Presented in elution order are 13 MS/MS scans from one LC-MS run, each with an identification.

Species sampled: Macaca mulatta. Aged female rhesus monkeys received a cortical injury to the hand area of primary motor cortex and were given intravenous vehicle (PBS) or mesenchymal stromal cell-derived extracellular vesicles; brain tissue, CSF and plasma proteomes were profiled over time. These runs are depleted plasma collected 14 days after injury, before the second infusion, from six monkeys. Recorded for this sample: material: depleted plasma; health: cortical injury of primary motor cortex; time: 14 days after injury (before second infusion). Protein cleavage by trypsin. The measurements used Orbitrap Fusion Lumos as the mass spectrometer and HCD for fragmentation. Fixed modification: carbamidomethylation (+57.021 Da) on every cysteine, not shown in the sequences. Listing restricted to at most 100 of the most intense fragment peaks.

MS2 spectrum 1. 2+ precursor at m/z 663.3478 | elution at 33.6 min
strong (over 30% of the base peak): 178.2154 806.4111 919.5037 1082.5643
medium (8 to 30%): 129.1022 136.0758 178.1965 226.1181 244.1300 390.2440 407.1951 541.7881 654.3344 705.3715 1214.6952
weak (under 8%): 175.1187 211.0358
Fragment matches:
  129.10 y1-H2O
  136.08 Y immonium
  226.12 b2-H2O
  244.13 b2
  390.24 y3
  407.20 b3
  541.79 y8²⁺
  654.33 p-H2O²⁺
  705.37 y5
  806.41 y6
  919.50 y7
  1082.56 y8
What it could be:
1) DKYLTWESRK | 99%
Mass error: +2.6 ppm
Explained intensity: 62%
Backbone bonds with an ion: 5 of 9
Observed mass: 1324.681 Da

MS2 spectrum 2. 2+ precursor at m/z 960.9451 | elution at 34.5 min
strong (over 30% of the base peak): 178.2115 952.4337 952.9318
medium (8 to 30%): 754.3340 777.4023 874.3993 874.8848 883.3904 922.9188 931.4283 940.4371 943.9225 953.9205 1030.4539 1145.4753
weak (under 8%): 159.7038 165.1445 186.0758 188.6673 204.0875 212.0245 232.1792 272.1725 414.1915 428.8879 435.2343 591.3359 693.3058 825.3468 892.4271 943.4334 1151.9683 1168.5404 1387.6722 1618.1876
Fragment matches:
  272.17 y2
  414.19 b3
  591.34 y4
  754.33 b6
  777.40 y6
  825.35 b13²⁺
  883.39 b7-H2O
  952.43 p-NH3²⁺
  952.93 p-NH3²⁺ M+1
  1030.45 b8
What it could be:
1) CPRPQDFENGEYRPR | 90%
Mass error: +3.1 ppm
Explained intensity: 54%
Backbone bonds with an ion: 6 of 14
Observed mass: 1919.876 Da

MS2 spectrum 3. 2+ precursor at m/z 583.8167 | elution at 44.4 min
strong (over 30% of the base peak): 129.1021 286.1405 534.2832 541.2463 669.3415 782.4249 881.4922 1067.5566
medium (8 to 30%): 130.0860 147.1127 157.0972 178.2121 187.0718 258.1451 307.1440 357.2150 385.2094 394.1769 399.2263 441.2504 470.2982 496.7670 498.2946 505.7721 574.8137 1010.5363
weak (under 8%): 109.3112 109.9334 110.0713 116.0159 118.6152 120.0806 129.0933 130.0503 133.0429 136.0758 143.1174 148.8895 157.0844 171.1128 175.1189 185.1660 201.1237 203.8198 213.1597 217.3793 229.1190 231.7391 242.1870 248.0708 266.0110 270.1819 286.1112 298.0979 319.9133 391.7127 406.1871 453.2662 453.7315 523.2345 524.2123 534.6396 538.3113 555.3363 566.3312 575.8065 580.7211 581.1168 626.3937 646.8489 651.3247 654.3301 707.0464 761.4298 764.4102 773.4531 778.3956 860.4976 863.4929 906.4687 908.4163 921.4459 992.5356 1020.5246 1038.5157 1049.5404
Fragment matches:
  120.08 F immonium
  129.10 a2
  130.09 y1-NH3
  133.04 C(cam) immonium
  147.11 y1
  157.10 b2
  185.17 internal-VL-CO
  187.07 internal-GE
  201.12 internal-EV-CO
  213.16 internal-VL
  229.12 internal-EV
  242.19 internal-LK
  248.07 internal-SC
  258.15 a3
  286.14 b3
  307.14 y2
  357.22 a4
  385.21 b4
  391.71 y6²⁺
  394.18 y3
  399.23 internal-GEVL
  441.25 y7²⁺
  470.30 a5
  496.77 y8-H2O²⁺
  498.29 b5
  505.77 y8²⁺
  523.23 y4-H2O
  534.28 y9²⁺
  541.25 y4
  574.81 p-H2O²⁺
  626.39 b6
  651.32 y5-H2O
  669.34 y5
  764.41 y6-H2O
  773.45 b7
  782.42 y6
  860.50 b8
  881.49 y7
  992.54 y8-H2O
  1010.54 y8
  1020.52 b9
  1049.54 y9-H2O
  1067.56 y9
What it could be:
1) VGEVLKFSCK | 99%
Mass error: +2.0 ppm
Explained intensity: 86%
Backbone bonds with an ion: 9 of 9
Observed mass: 1165.619 Da

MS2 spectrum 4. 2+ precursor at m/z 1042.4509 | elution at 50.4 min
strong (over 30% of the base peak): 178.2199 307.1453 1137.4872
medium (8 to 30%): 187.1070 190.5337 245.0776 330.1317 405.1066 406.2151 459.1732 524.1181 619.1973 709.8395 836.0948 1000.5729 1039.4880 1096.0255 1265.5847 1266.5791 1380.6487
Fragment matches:
  187.11 a2
  245.08 internal-DE
  307.15 y2
  330.13 b3
  405.11 internal-DEC
  406.22 y3
  459.17 b4
  619.20 b5
  1137.49 y10
  1265.58 y11
  1266.58 y11 M+1
What it could be:
1) DVDECSLKPNMCGTAVCK | 90%
Mass error: +1.4 ppm
Explained intensity: 61%
Backbone bonds with an ion: 7 of 17
Observed mass: 2082.887 Da

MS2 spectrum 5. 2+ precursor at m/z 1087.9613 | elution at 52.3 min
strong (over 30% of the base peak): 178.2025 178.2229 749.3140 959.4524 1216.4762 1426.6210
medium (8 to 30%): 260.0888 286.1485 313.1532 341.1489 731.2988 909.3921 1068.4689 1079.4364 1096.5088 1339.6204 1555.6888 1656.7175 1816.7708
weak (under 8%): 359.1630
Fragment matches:
  260.09 b3
  341.15 b4-H2O
  359.16 b4
  731.30 y6-H2O
  749.31 y6
  959.45 y8
  1079.44 p-NH3²⁺
  1096.51 y9
  1216.48 b11
  1339.62 y11
  1426.62 b13
  1555.69 y13
  1656.72 y14
  1816.77 y15
What it could be:
1) GDSVCTESGWHPLPSCEEK | 90%
Mass error: +1.6 ppm
Explained intensity: 78%
Backbone bonds with an ion: 8 of 18
Observed mass: 2173.908 Da

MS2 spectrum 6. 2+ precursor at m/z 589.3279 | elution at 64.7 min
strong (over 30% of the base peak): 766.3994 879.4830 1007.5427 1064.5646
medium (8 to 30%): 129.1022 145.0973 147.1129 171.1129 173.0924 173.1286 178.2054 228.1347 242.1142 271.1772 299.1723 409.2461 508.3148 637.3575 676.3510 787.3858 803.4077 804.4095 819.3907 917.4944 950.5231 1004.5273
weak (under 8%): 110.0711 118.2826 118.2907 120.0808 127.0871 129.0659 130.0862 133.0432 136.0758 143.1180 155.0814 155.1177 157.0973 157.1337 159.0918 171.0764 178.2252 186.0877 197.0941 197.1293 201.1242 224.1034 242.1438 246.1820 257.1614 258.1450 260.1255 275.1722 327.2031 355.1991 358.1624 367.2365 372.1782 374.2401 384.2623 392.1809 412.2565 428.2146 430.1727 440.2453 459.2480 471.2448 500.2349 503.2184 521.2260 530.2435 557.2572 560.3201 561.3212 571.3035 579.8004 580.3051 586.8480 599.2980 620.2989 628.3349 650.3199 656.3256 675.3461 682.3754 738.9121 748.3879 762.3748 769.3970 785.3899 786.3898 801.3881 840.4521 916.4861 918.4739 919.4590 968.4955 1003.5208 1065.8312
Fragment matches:
  129.07 internal-GA
  129.10 y1-H2O
  130.09 y1-NH3
  136.08 Y immonium
  143.12 a2
  147.11 y1
  171.11 b2
  186.09 internal-GGA
  228.13 b3
  246.18 y2
  271.18 a4
  299.17 b4
  358.16 internal-EEV
  372.18 internal-IEE
  384.26 a5
  392.18 internal-EVY
  409.25 y3
  412.26 b5
  440.25 y7²⁺
  471.24 internal-IEEV
  508.31 y4
  521.23 internal-EEVY
  637.36 y5
  748.39 y6-H2O
  766.40 y6
  879.48 y7
  950.52 y8
  1007.54 y9
  1064.56 y10
What it could be:
1) IGGAIEEVYVK | 99%
Mass error: +1.9 ppm
Explained intensity: 58%
Backbone bonds with an ion: 10 of 10
Observed mass: 1176.641 Da
Probable co-eluting peptide: ATSIQDWVQK [z=2] - b2 173.09, b3 260.13, y2 275.17, y3 374.24, y4 560.32, y5 675.35, y6 803.41, y7 916.49, y8 1003.52

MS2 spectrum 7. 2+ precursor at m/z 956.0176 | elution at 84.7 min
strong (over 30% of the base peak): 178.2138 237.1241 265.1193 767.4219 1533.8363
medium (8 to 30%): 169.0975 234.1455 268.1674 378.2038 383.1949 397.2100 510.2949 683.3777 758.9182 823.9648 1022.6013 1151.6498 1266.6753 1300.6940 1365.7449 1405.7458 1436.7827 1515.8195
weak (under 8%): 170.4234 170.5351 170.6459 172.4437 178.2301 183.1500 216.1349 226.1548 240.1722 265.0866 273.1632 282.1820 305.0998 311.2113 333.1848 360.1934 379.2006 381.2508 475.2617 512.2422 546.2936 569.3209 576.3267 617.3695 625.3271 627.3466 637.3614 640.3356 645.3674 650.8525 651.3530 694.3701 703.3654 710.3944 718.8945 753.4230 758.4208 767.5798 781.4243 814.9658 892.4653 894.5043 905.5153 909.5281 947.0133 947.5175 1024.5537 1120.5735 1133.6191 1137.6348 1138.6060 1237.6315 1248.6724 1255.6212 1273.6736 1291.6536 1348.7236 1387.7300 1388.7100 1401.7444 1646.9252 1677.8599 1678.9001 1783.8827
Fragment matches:
  169.10 internal-PA
  216.13 y2-H2O
  234.15 y2
  237.12 a2
  265.12 b2
  268.17 internal-PAV
  282.18 internal-LPA
  360.19 b3-H2O
  378.20 b3
  379.20 y3-H2O
  381.25 internal-LPAV
  383.19 internal-PAVD
  397.21 y3
  475.26 b4
  510.29 y4
  546.29 b5
  576.33 y9²⁺
  617.37 a6
  625.33 y5
  627.35 b6-H2O
  640.34 internal-PAVDEK
  645.37 b6
  683.38 y11²⁺
  718.89 y12²⁺
  758.42 y13-H2O²⁺
  767.42 y13²⁺
  781.42 y6
  814.97 y14-H2O²⁺
  823.96 y14²⁺
  894.50 y7
  947.01 p-H2O²⁺
  947.52 p-H2O²⁺ M+1
  1022.60 y8
  1151.65 y9
  1248.67 y10-H2O
  1266.68 y10
  1348.72 y11-NH3
  1365.74 y11
  1401.74 b12
  1436.78 y12
  1515.82 y13-H2O
  1533.84 y13
  1646.93 y14
What it could be:
1) TYLPAVDEKLRDLYSK | 99%
Mass error: +3.0 ppm
Explained intensity: 77%
Backbone bonds with an ion: 13 of 15
Observed mass: 1910.021 Da

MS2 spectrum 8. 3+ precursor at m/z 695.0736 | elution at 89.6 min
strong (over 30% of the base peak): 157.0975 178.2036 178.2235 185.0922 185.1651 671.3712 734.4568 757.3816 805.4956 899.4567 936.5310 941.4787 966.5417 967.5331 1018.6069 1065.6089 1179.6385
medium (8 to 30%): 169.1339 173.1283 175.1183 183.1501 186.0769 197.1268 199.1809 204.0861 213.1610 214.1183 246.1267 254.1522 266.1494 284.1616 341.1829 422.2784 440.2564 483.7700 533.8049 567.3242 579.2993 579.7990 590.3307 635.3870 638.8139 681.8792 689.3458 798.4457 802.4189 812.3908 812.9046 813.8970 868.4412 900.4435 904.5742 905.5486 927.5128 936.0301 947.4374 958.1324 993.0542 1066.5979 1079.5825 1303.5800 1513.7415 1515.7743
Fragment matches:
  185.17 a2
  213.16 b2
  422.28 y3
  483.77 b10²⁺
  590.33 b12²⁺
  635.39 y5
  734.46 y6
  798.45 b8
  805.50 y7
  904.57 y8
  927.51 y18-NH3²⁺
  936.03 y18²⁺
  936.53 y18²⁺ M+1
  966.54 b10
  1018.61 y9
  1065.61 b11
  1179.64 b12
What it could be:
1) VLDAVRGSPAVNVAVNVFKK | 90%
Mass error: +1.9 ppm
Explained intensity: 38%
Backbone bonds with an ion: 9 of 19
Observed mass: 2082.199 Da

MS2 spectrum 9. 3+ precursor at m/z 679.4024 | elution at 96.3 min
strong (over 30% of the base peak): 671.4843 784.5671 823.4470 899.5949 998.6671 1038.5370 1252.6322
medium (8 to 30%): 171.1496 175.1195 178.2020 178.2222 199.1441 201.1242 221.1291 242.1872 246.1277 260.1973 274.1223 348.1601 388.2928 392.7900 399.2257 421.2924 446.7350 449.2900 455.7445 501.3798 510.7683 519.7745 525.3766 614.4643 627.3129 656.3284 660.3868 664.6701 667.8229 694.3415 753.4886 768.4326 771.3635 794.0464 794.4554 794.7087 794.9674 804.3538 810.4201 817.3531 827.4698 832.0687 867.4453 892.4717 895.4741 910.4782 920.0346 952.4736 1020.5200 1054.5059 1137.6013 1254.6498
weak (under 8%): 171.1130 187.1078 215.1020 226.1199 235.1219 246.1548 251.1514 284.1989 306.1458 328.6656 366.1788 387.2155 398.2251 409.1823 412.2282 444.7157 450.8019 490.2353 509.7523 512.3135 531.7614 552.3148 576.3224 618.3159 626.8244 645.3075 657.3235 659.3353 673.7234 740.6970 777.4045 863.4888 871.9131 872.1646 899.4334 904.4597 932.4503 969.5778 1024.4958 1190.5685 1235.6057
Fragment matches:
  171.11 internal-IG
  171.15 a2
  187.11 internal-VD-CO
  199.14 b2
  215.10 internal-VD
  235.12 internal-HP
  242.19 y2-H2O
  251.15 internal-LH
  260.20 y2
  284.20 internal-IGL
  388.29 y3
  392.79 y7²⁺
  399.23 internal-DIGL
  412.23 b7²⁺
  421.29 a4
  446.74 b8-H2O²⁺
  449.29 b4
  455.74 b8²⁺
  501.38 y4
  510.77 b9-H2O²⁺
  519.77 b9²⁺
  614.46 y5
  618.32 b11-NH3²⁺
  626.82 b11²⁺
  660.39 b6
  671.48 y6
  673.72 p-NH3³⁺
  784.57 y7
  794.46 y14²⁺
  823.45 b7
  892.47 b8-H2O
  899.59 y8
  910.48 b8
  998.67 y9
  1020.52 b9-H2O
  1038.54 b9
  1137.60 b10
  1235.61 b11-NH3
  1252.63 b11
What it could be:
1) VVLHPNYSQVDIGLIKLK | 99%
Mass error: +1.2 ppm
Explained intensity: 59%
Backbone bonds with an ion: 13 of 17
Observed mass: 2035.185 Da

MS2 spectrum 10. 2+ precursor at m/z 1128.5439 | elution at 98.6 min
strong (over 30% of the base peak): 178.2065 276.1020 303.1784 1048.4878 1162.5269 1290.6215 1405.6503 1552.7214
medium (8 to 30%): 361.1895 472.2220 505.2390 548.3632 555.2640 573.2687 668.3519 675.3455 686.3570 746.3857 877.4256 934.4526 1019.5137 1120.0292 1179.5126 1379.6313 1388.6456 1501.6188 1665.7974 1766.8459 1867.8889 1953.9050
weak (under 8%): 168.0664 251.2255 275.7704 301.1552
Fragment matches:
  276.10 b3
  303.18 y2
  472.22 b5-H2O
  505.24 y4
  573.27 b6-H2O
  675.35 y6
  686.36 b7-H2O
  746.39 y7
  877.43 y8
  934.45 y17²⁺
  1019.51 y19²⁺
  1048.49 y10
  1120.03 p-NH3²⁺
  1162.53 y11
  1290.62 y12
  1388.65 y13-NH3
  1405.65 y13
  1552.72 y14
  1665.80 y15
  1766.85 y16
  1867.89 y17
  1953.91 b19
What it could be:
1) SMGITTLFDKNGNMAGISDQR | 99%
Mass error: +2.6 ppm
Explained intensity: 80%
Backbone bonds with an ion: 15 of 20
Observed mass: 2255.073 Da

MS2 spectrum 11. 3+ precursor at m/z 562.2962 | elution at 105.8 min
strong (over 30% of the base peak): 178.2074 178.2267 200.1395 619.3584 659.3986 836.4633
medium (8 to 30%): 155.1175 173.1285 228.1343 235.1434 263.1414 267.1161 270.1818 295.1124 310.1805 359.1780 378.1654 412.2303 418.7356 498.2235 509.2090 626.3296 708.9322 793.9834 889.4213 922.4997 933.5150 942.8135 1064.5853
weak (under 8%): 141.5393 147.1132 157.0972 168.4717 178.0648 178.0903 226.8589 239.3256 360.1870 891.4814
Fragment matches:
  147.11 y1
  200.14 a2
  228.13 b2
  359.18 b3
  378.17 internal-YVD
  412.23 y3
  418.74 y7²⁺
  509.21 internal-MYVD
  626.33 y5
  836.46 y7
  1064.59 y9
What it could be:
1) NLMYVDIPIVDHQK | 99%
Mass error: +0.8 ppm
Explained intensity: 39%
Backbone bonds with an ion: 7 of 13
Observed mass: 1683.867 Da

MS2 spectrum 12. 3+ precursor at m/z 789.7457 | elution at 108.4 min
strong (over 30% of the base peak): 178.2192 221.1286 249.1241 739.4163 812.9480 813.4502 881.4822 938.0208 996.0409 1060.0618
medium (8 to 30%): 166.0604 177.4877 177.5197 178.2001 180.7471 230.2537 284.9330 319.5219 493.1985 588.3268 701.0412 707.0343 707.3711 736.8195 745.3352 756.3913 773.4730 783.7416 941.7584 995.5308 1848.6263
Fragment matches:
  221.13 a2
  249.12 b2
  493.20 b4
  739.42 y12²⁺
  783.74 p-H2O³⁺
  812.95 y13²⁺
  813.45 y13²⁺ M+1
  881.48 y14²⁺
  938.02 y15²⁺
  995.53 y16²⁺
  996.04 y16²⁺ M+1
  1060.06 y17²⁺
What it could be:
1) TFEDLHFLEELQLGHNRIR | 90%
Mass error: +0.9 ppm
Explained intensity: 60%
Backbone bonds with an ion: 6 of 18
Observed mass: 2366.215 Da

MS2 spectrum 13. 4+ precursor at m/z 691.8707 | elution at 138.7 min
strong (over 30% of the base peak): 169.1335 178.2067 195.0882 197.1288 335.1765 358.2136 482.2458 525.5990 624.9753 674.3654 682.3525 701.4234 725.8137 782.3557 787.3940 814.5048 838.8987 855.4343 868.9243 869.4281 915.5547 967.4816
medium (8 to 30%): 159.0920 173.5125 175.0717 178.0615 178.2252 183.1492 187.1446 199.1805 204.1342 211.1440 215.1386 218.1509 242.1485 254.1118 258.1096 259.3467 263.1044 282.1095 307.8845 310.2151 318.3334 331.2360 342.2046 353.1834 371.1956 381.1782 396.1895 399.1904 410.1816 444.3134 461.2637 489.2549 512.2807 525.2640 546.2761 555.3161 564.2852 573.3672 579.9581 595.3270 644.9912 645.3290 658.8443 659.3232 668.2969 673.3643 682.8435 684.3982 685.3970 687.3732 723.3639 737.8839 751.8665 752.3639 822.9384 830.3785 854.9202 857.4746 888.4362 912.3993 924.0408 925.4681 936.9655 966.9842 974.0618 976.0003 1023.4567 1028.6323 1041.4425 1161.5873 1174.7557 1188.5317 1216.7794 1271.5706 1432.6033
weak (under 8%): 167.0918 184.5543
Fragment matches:
  159.09 W immonium
  167.09 a2
  195.09 b2
  218.15 y2
  331.24 y3
  342.20 y6-H2O²⁺
  353.18 internal-IQE-H2O
  371.20 internal-IQE
  410.18 b7²⁺
  444.31 y4
  525.26 b13³⁺
  525.60 b13³⁺ M+1
  573.37 y5
  658.84 b11²⁺
  684.40 y6-NH3
  687.37 p-H2O⁴⁺
  701.42 y6
  751.87 b12²⁺
  752.36 b12²⁺ M+1
  787.39 b13²⁺
  814.50 y7
  857.47 y21³⁺
  868.92 b14²⁺
  869.43 b14²⁺ M+1
  915.55 y8
  924.04 y15²⁺
  925.47 b15²⁺
  966.98 b16-H2O²⁺
  967.48 b16-NH3²⁺
  976.00 b16²⁺
  1028.63 y9
What it could be:
1) GHMLENHVERLWAYLTIQELLAK | 99%
Mass error: +0.2 ppm
Explained intensity: 39%
Backbone bonds with an ion: 14 of 22
Observed mass: 2763.454 Da